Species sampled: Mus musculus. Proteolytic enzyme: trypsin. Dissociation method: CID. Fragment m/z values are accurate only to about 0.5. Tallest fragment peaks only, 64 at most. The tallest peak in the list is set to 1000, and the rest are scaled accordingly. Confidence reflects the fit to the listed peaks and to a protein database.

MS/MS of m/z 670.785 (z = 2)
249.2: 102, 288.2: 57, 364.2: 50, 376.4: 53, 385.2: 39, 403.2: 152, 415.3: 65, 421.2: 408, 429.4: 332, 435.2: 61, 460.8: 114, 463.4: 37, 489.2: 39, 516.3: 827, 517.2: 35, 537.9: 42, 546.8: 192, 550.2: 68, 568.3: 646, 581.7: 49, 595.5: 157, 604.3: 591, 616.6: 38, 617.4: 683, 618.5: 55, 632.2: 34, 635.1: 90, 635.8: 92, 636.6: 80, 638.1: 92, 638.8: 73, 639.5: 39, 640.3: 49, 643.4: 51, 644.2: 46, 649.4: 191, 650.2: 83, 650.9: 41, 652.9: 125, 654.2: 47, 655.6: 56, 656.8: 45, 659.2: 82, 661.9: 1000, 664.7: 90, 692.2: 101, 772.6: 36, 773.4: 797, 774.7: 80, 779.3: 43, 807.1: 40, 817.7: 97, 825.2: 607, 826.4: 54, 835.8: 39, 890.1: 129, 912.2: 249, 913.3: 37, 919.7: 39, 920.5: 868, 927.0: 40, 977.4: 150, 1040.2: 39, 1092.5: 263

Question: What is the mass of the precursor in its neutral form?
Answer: The m/z less the proton mass (1.00728), all multiplied by 2, is 1339.555 Da.

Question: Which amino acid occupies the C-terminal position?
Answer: D, that is, aspartate.

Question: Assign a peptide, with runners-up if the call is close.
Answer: (tmt)-AQSPC(cam)FGDDD (0.99)

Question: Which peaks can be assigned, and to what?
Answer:
661.9: p-H2O 2+
920.5: b6
516.3: b3
773.4: b5
568.3: y5
825.2: y7
421.2: y4
429.4: b2
1092.5: b8
912.2: y8
595.5: b4-H2O
403.2: y4-H2O
977.4: b7
249.2: y2
550.2: y5-H2O
364.2: y3
807.1: y7-H2O
1040.2: y9
913.3: y8 M+1
517.2: b3 M+1

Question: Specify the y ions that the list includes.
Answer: y2, y3, y4, y5, y7, y8 and y9.

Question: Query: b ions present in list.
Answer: b2, b3, b5, b6, b7 and b8.